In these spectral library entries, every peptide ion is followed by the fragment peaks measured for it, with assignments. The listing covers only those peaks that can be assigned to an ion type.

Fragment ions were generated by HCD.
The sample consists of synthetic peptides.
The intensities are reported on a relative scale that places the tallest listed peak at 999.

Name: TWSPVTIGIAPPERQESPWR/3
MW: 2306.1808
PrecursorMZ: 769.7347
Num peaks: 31
157.097 114 int SP-CO
159.091 177 Imm-W
169.097 187 int AP
169.133 258 int PV-CO
173.128 169 int VT-CO
175.120 293 y1
185.092 110 int SP
197.128 209 int PV
201.123 174 int VT
215.139 144 int TI
258.109 114 int QE
260.139 574 a2
280.166 216 int PVT-H2O
282.179 102 int IAP
288.134 470 b2
298.176 198 int PVT
545.280 243 y4
632.804 287 y10-NH3²⁺
641.318 345 y10²⁺
676.837 325 y11²⁺
733.383 152 y12²⁺
761.890 870 y13²⁺
818.433 310 y14²⁺
818.935 373 y14²⁺ M+1
868.957 656 y15²⁺
918.485 256 y16²⁺
967.018 977 y17²⁺
1001.527 120 y18-H2O²⁺
1010.536 999 y18²⁺
1264.614 277 y10-NH3
1335.649 106 y11-NH3
Probability correct: 99%

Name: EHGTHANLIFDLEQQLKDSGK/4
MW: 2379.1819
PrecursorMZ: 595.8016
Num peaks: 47
120.081 80 Imm-F
129.102 48 y1-H2O
147.112 25 y1
249.098 48 b2-H2O
263.101 23 int FD
267.108 64 b2
281.621 35 b5²⁺
291.165 95 y3
317.141 23 b6²⁺
365.155 101 b7-H2O²⁺
374.161 129 b7²⁺
406.191 26 y4
421.699 167 b8-H2O²⁺
430.703 224 b8²⁺
443.735 23 y8-NH3²⁺
452.250 41 y8²⁺
469.908 28 y12³⁺
478.243 27 b9-H2O²⁺
487.246 81 b9²⁺
516.767 36 y9²⁺
534.291 46 y5
563.542 35 y20⁴⁺
563.791 63 y20⁴⁺ M+1
564.040 35 y20⁴⁺ M+2
573.309 106 y10²⁺
591.300 681 precursor-H2O⁴⁺
591.549 999 precursor-NH3⁴⁺
609.289 59 b11-H2O²⁺
618.293 76 b11²⁺
630.825 122 y11²⁺
647.374 33 y6
674.832 26 b12²⁺
686.352 25 y18³⁺
695.355 27 y12-H2O²⁺
695.858 28 y12-H2O²⁺ M+1
697.349 27 b18³⁺
704.357 640 y12²⁺
729.309 26 b7-H2O
760.901 177 y13²⁺
775.429 35 y7
817.442 54 y14²⁺
842.382 79 b8-H2O
860.394 48 b8
874.462 53 y15²⁺
903.486 29 y8
909.980 22 y16²⁺
973.482 22 b9
Probability correct: 99%